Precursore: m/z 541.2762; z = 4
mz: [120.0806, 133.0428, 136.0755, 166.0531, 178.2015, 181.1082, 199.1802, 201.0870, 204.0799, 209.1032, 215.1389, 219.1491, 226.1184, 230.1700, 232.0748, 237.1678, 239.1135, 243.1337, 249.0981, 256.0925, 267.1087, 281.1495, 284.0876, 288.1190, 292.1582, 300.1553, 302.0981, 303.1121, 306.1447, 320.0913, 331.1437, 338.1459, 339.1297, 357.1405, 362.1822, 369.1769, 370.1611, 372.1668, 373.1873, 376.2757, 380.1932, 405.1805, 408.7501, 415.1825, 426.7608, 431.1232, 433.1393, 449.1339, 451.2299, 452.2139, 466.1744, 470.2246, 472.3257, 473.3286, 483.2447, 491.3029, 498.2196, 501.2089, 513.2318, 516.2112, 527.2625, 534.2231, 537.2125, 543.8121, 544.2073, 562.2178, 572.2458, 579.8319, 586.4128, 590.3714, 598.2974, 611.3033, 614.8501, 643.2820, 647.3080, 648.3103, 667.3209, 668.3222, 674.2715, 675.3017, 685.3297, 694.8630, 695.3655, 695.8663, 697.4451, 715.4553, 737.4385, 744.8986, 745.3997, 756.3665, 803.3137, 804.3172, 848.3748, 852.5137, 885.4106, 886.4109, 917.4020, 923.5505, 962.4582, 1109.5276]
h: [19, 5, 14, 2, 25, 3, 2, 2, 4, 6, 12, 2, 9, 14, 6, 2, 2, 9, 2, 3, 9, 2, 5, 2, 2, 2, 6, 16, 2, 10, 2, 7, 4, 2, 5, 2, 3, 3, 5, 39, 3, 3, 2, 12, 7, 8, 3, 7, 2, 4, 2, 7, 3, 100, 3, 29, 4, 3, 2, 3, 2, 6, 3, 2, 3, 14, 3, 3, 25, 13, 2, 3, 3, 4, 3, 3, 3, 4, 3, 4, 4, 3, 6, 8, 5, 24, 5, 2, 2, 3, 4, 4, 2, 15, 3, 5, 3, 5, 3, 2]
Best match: IEGDM[+15.9949]IVC[+57.0215]AAYAHELPK[+229.1629]
Conf.: secure, 99%
Next best: none
Modifications: oxidation on M5, carbamidomethylation on C8 and a TMT 6/10/11-plex tag on K17; Monoisotopic mass: 2161.0751 Da; Mass error: +0.3 ppm; Intensity explained: 65%; Bonds covered: 14 of 16; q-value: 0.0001; Protein's organism: Mus musculus
What each peak is: 133.0428 immonium C(cam); 136.0755 immonium Y; 181.1082 internal-AH-CO; 204.0799 internal-C[+57.0215]A-CO; 209.1032 internal-AH; 215.1389 a2; 230.1700 whole tag; 232.0748 internal-C[+57.0215]A; 237.1678 y2(2+); 239.1135 internal-HE-CO; 243.1337 b2; 249.0981 internal-HE-H2O; 267.1087 internal-HE; 284.0876 internal-EGD-H2O; 300.1553 b3; 302.0981 internal-EGD; 303.1121 internal-C[+57.0215]AA; 306.1447 internal-AAY; 320.0913 internal-GDM[+15.9949]; 331.1437 internal-VC[+57.0215]A; 338.1459 internal-AHE; 362.1822 internal-HEL-H2O; 372.1668 internal-YAH; 373.1873 internal-IVC[+57.0215]; 376.2757 y1; 380.1932 internal-HEL; 415.1825 b4; 426.7608 y5(2+); 449.1339 internal-EGDM[+15.9949]; 451.2299 internal-AHEL; 466.1744 internal-C[+57.0215]AAY; 473.3286 y2; 498.2196 b5-CH4SO; 501.2089 internal-YAHE; 534.2231 a5; 543.8121 y7(2+); 544.2073 b5-H2O; 562.2178 b5; 586.4128 y3; 611.3033 b6-CH4SO; 614.8501 y9(2+); 647.3080 a6; 675.3017 b6; 694.8630 y10(2+); 697.4451 y4-H2O; 715.4553 y4; 756.3665 b7-H2O; 852.5137 y5; 923.5505 y6

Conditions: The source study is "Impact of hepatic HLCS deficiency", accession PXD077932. This one is from Mus musculus. Sample details: run type: fraction series; material: liver; genotype: Hlcs floxed; time: 24 h fasted; tmt mix: eGFP-injected control and iCre-injected Hlcs liver knockout; fraction: 19. Protease: trypsin. Fragmentation: HCD; instrument: Orbitrap Fusion Lumos.